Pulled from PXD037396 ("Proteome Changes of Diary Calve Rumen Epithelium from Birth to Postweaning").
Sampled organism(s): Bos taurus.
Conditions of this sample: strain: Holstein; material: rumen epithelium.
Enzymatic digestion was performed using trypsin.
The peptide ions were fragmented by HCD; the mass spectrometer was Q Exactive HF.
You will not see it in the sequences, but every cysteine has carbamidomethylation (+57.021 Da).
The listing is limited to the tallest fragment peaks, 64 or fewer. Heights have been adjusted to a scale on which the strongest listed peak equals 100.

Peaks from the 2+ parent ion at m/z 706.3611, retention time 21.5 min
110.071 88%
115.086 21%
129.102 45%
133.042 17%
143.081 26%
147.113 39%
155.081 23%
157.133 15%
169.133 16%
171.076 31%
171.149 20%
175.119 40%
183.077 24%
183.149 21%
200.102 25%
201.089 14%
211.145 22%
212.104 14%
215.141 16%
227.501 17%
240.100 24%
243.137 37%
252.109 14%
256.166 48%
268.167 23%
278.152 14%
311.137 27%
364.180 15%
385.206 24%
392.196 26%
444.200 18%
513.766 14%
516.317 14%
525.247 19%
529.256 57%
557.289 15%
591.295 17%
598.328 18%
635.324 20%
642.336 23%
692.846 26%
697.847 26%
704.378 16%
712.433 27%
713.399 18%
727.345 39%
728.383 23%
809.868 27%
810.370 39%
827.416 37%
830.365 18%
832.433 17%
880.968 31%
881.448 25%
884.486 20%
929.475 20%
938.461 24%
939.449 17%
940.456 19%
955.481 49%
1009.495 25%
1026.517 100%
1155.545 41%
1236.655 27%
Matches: {"AALEAQNALHNMK via the M+1 peak": "90%"}
Modified residues: none | Elemental formula: C59H99N19O19S | Calculated monoisotopic mass: 1409.7085 Da | Bonds covered: 10 of 12 | Order not fixed by the main ion series: N7-A8
Peaks accounted for: 1026.517: y9, 110.071: immonium H, 529.256: y4, 955.481: y8, 256.166: b3, 129.102: y1-H2O, 1155.545: y10, 147.113: y1, 827.416: y7, 392.196: y3, 143.081: b2, 1009.495: y9-NH3, 938.461: y8-NH3, 385.206: b4, 642.336: y5, 115.086: a2, 278.152: y2, 513.766: y9 2+